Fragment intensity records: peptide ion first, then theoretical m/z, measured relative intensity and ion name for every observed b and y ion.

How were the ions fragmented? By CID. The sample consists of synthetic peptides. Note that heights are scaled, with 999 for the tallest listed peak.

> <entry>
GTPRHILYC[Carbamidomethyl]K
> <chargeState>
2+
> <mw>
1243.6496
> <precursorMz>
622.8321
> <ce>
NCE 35
#ProductMz;I(rel);label
256.129;21;b3
275.148;8;b5²⁺
307.143;525;y2
388.232;79;b7²⁺
412.230;97;b4
417.221;30;y6²⁺
469.764;208;b8²⁺
470.207;917;y3
495.271;186;y7²⁺
543.797;999;y8²⁺
549.289;170;b5
549.779;974;b9²⁺
583.291;839;y4
594.321;167;y9²⁺
662.373;549;b6
696.375;106;y5
775.457;953;b7
833.434;165;y6
938.521;835;b8
989.535;58;y7
1086.588;90;y8
1098.551;313;b9
1187.635;5;y9

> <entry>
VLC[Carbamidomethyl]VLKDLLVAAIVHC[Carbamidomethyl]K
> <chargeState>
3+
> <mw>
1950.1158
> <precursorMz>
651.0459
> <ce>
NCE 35
#ProductMz;I(rel);label
213.160;97;b2
272.139;48;y4²⁺
307.143;307;y2
328.681;125;y5²⁺
357.223;53;b6²⁺
364.200;128;y6²⁺
373.190;190;b3
399.718;235;y7²⁺
444.202;411;y3
449.252;289;y8²⁺
471.278;133;b8²⁺
472.259;206;b4
505.794;118;y9²⁺
527.820;554;b9²⁺
543.271;753;y4
577.354;364;b10²⁺
585.343;358;b5
612.873;532;b11²⁺
619.850;267;y11²⁺
656.355;144;y5
683.897;81;y12²⁺
704.933;80;b13²⁺
713.438;293;b6
727.392;823;y6
740.439;319;y13²⁺
754.468;101;b14²⁺
789.974;243;y14²⁺
798.429;999;y7
822.997;509;b15²⁺
828.465;159;b7
869.989;686;y15²⁺
897.497;282;y8
903.012;164;b16²⁺
926.531;161;y16²⁺
941.549;321;b8
1010.582;43;y9
1054.633;524;b9
1153.701;122;b10
1224.738;49;b11
1238.693;9;y11
1295.776;58;b12
1366.787;1;y12
1507.928;30;b14
1578.940;5;y14

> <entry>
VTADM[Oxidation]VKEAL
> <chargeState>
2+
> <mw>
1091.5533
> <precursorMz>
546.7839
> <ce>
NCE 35
#ProductMz;I(rel);label
201.123;104;b2
203.139;61;y2
272.160;5;b3
280.176;2;y5²⁺
332.182;26;y3
353.694;12;y6²⁺
381.197;43;b7²⁺
387.187;47;b4
411.207;9;y7²⁺
445.718;183;b8²⁺
446.726;148;y8²⁺
460.277;179;y4
481.237;999;b9²⁺
497.250;56;y9²⁺
534.223;82;b5
559.345;62;y5
633.291;175;b6
706.380;70;y6
761.386;139;b7
821.407;104;y7
890.429;239;b8
892.444;371;y8
961.466;355;b9
993.492;36;y9

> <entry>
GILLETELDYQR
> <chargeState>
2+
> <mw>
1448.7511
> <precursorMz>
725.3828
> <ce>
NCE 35
#ProductMz;I(rel);label
284.197;197;b3
303.178;132;y2
397.281;145;b4
412.201;6;y6²⁺
466.241;467;y3
526.324;297;b5
527.246;52;y8²⁺
581.268;999;y4
583.788;114;y9²⁺
627.371;230;b6
640.330;353;y10²⁺
694.352;626;y5
696.872;32;y11²⁺
756.414;305;b7
823.394;442;y6
869.498;672;b8
924.442;888;y7
984.525;418;b9
1053.485;692;y8
1147.588;197;b10
1166.569;297;y9
1275.647;183;b11
1279.653;39;y10

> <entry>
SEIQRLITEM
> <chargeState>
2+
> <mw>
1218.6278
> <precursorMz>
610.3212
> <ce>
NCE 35
#ProductMz;I(rel);label
217.082;33;b2
279.101;70;y2
330.166;33;b3
364.208;7;b6²⁺
380.149;401;y3
420.751;19;b7²⁺
458.225;17;b4
471.274;75;b8²⁺
493.233;97;y4
502.284;132;y8²⁺
535.796;432;b9²⁺
614.326;3;b5
727.410;120;b6
762.418;70;y6
840.494;999;b7
890.476;67;y7
941.541;273;b8
1003.560;44;y8
1070.584;103;b9
1132.603;1;y9

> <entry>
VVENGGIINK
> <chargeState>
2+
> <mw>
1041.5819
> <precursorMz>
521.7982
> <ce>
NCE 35
#ProductMz;I(rel);label
147.113;4;y1
199.144;330;b2
261.156;163;y2
272.676;13;y5²⁺
301.187;25;y6²⁺
328.187;101;b3
358.208;36;y7²⁺
374.240;203;y3
422.730;175;y8²⁺
442.230;149;b4
472.264;212;y9²⁺
487.324;135;y4
544.345;117;y5
556.273;58;b6
601.367;218;y6
669.357;97;b7
715.410;273;y7
782.441;117;b8
844.452;999;y8
896.484;240;b9
943.521;33;y9

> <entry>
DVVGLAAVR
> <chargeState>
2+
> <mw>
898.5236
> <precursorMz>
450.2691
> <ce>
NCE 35
#ProductMz;I(rel);label
175.119;60;y1
215.103;533;b2
265.176;4;y5²⁺
274.187;147;y2
293.687;1;y6²⁺
314.171;368;b3
343.221;395;y7²⁺
345.224;256;y3
371.193;99;b4
392.756;5;y8²⁺
416.262;522;y4
484.277;382;b5
529.346;127;y5
555.314;193;b6
586.367;875;y6
626.351;132;b7
685.436;999;y7
725.419;81;b8

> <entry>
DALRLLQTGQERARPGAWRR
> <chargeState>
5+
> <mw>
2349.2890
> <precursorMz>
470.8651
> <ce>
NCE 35
#ProductMz;I(rel);label
166.114;1;y2²⁺
173.105;1;y3³⁺
175.119;20;y1
187.071;156;b2
215.791;1;y5³⁺
228.632;9;b4²⁺
248.142;1;y6³⁺
259.153;1;y3²⁺
285.174;32;b5²⁺
294.672;1;y4²⁺
300.155;17;b3
300.175;17;y7³⁺
323.183;1;y5²⁺
323.854;6;y8³⁺
331.220;3;y2
341.716;83;b6²⁺
371.709;8;y6²⁺
375.888;16;y9³⁺
405.745;75;b7²⁺
449.760;32;y7²⁺
456.257;92;b4
456.269;92;b8²⁺
461.589;25;y11³⁺
480.596;143;y12³⁺
514.278;999;y13³⁺
517.299;8;y3
536.969;13;b14³⁺
548.809;5;b10²⁺
563.329;26;y9²⁺
569.320;149;b15³⁺
569.341;149;b5
594.659;44;y15³⁺
613.330;6;b11²⁺
632.354;40;y16³⁺
645.358;2;y5
674.033;3;b18³⁺
682.425;69;b6
684.388;15;y17³⁺
691.381;4;b12²⁺
720.390;1;y12²⁺
722.082;2;y18³⁺
726.900;2;b13²⁺
742.411;3;y6
810.483;8;b7
898.512;1;y7
948.027;1;y16²⁺
968.552;1;b9
1225.654;2;b11

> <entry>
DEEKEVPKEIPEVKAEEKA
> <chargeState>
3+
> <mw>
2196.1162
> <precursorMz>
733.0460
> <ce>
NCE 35
#ProductMz;I(rel);label
218.150;13;y2
245.077;65;b2
251.611;1;b4²⁺
316.132;7;b5²⁺
338.187;9;y6²⁺
347.193;83;y3
374.119;65;b3
387.721;13;y7²⁺
414.193;4;b7²⁺
452.243;8;y8²⁺
476.235;34;y4
478.240;38;b8²⁺
500.769;508;y9²⁺
502.214;90;b4
542.761;172;b9²⁺
547.272;72;y5
557.311;204;y10²⁺
599.304;308;b10²⁺
621.832;58;y11²⁺
631.257;127;b5
647.830;31;b11²⁺
675.367;165;y6
712.351;175;b12²⁺
761.885;42;b13²⁺
774.436;119;y7
783.940;174;y14²⁺
825.933;72;b14²⁺
827.378;55;b7
848.462;214;y15²⁺
903.478;69;y8
912.509;290;y16²⁺
925.973;395;b16²⁺
955.473;59;b8
977.031;88;y17²⁺
990.494;185;b17²⁺
1000.531;999;y9
1041.552;4;y18²⁺
1054.542;5;b18²⁺
1084.516;82;b9
1113.615;57;y10
1197.600;219;b10
1242.658;35;y11
1294.652;3;b11
1370.753;3;y12
1423.695;11;b12
1467.805;6;y13
1522.764;5;b13

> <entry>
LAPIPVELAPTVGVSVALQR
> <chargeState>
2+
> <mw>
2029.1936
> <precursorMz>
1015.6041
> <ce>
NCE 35
#ProductMz;I(rel);label
303.178;8;y2
395.265;43;b4
416.262;25;y3
487.299;48;y4
492.318;36;b5
515.306;8;y10²⁺
586.367;22;y5
591.386;47;b6
599.351;6;y12²⁺
673.399;92;y6
720.414;162;y14²⁺
720.429;162;b7
772.468;65;y7
818.475;699;y16²⁺
829.489;250;y8
833.513;122;b8
875.017;34;y17²⁺
904.550;256;b9
923.543;761;y18²⁺
928.557;37;y9
1001.603;25;b10
1029.605;30;y10
1102.651;29;b11
1126.658;999;y11
1197.695;275;y12
1201.719;51;b12
1258.741;31;b13
1310.779;124;y13
1357.809;36;b14
1439.822;93;y14
1444.841;14;b15
1538.890;24;y15
1543.909;27;b16
1614.947;14;b17
1635.943;311;y16
1728.031;6;b18
1749.027;4;y17
1846.080;3;y18
1856.089;13;b19